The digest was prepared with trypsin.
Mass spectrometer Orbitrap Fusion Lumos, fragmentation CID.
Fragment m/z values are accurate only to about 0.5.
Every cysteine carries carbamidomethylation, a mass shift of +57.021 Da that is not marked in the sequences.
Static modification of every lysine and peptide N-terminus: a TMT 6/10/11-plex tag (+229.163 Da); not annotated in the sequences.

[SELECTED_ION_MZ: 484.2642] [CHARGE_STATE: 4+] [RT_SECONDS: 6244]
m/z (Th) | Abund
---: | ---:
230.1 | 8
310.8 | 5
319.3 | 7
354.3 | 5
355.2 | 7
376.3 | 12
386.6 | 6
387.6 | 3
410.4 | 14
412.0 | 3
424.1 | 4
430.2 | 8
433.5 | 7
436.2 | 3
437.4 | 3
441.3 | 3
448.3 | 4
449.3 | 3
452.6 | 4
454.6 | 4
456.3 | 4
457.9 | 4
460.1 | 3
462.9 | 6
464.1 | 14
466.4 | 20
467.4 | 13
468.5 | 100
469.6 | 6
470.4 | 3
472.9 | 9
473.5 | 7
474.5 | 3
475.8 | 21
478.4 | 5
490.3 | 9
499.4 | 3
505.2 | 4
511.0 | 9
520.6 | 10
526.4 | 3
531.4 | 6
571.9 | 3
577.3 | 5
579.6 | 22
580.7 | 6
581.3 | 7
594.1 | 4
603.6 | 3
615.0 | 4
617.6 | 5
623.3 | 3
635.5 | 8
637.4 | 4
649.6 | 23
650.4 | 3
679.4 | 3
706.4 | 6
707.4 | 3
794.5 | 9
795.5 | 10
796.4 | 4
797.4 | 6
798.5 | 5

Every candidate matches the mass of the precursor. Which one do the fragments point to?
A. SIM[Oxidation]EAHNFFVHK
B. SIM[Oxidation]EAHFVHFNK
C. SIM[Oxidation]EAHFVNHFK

Option B: SIM[Oxidation]EAHFVHFNK.

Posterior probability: 99%
Fragment annotation:
y1 376.3
y8³⁺ 410.4
b2 430.2
y2 490.3
y6²⁺ 511.0
b11³⁺ 520.6
b3 577.3
y7²⁺ 579.6
y3 637.4
b9²⁺ 649.6
b4 706.4
b4 isotope 707.4